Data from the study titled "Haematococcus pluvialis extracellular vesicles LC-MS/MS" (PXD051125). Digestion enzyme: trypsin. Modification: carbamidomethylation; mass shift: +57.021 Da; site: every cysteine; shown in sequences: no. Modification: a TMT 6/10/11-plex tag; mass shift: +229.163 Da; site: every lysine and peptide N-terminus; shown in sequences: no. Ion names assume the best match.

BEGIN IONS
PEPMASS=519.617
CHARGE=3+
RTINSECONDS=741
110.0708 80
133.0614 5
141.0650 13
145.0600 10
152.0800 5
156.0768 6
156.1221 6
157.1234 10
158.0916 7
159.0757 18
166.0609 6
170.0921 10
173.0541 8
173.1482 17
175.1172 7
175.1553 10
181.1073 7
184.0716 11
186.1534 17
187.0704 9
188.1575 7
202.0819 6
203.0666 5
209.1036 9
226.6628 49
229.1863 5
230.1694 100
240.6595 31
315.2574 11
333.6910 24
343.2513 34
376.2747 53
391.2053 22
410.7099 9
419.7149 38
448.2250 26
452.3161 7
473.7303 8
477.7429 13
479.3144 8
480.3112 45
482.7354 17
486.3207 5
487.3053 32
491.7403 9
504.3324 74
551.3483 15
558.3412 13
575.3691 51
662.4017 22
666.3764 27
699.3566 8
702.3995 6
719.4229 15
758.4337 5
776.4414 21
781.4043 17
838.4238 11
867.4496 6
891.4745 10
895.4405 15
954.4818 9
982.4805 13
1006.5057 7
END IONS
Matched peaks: 376.2747: y1+, 504.3324: y2+, 575.3691: y3+, 662.4017: y4+, 719.4229: y5+, 776.4414: y6+, 891.4745: y7+, 1006.5057: y8+, 343.2513: b1+, 480.3112: b2+, 240.6595: b2++, 551.3483: b3+, 666.3764: b4+, 333.6910: b4++, 781.4043: b5+, 391.2053: b5++, 838.4238: b6+, 419.7149: b6++, 895.4405: b7+, 448.2250: b7++, 982.4805: b8+, 491.7403: b8++, 486.3207: y2-H2O+, 487.3053: y2-NH3+, 558.3412: y3-NH3+, 702.3995: y5-NH3+, 758.4337: y6-H2O+, 410.7099: b6-H2O++, 482.7354: b8-H2O++, 315.2574: a1+, 452.3161: a2+, 867.4496: a7+, 954.4818: a8+, 141.0650: int(SA-H2O), 145.0600: int(GS), 159.0757: int(SA), 173.0541: int(DG), 181.1073: int(HA-CO), 184.0716: int(GGS-H2O), 187.0704: int(AD), 202.0819: int(GGS), 209.1036: int(HA), 110.0708: immonium H, 230.1694: whole tag
Candidate: IHADDGGSAQK
Assignment confidence: 0.99
Elemental formula: C60[13C]8H111N17[15N]2O22 | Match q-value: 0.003 | Precursor neutral mass: 1555.829 Da | Cleavage: one end was not made by the enzyme | Order not fixed by the main ion series: none